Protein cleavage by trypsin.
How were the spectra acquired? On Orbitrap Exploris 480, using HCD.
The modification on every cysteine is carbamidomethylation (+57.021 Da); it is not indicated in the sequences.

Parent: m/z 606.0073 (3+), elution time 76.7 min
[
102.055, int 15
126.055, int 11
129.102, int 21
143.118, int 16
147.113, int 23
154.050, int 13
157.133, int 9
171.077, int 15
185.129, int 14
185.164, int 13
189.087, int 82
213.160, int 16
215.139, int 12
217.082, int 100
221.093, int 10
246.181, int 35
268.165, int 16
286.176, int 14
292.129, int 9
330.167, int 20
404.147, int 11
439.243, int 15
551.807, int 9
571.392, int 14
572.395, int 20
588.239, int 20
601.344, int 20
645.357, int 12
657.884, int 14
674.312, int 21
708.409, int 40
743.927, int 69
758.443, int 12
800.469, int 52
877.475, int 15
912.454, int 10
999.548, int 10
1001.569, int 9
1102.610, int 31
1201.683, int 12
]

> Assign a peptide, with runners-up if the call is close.
SEIATLVTDKIVNADVK [0.99]

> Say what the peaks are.
102.055 [imm. E]; 129.102 [y1-18]; 147.113 [y1]; 157.133 [int IA-28]; 185.129 [int IA]; 185.164 [int LV-28]; 189.087 [a2]; 213.160 [int LV]; 215.139 [int TL]; 217.082 [b2]; 246.181 [y2]; 268.165 [int IAT-18]; 286.176 [int IAT]; 330.167 [b3]; 551.807 [y10^2]; 601.344 [y11^2]; 645.357 [y6]; 657.884 [y12^2]; 708.409 [y13^2]; 743.927 [y14^2]; 758.443 [y7]; 800.469 [y15^2]; 1001.569 [y9]; 1102.610 [y10]; 1201.683 [y11]

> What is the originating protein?
ATP synthase, subunit E (HMPREF2531_02779, A0A139LAM7, Bacteroides intestinalis), residues 81 to 97 (not unique: other genes encoding it, 1).

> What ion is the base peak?
The signal at m/z 217.082 is annotated b2: the first 2 residues (SE), charge 1+.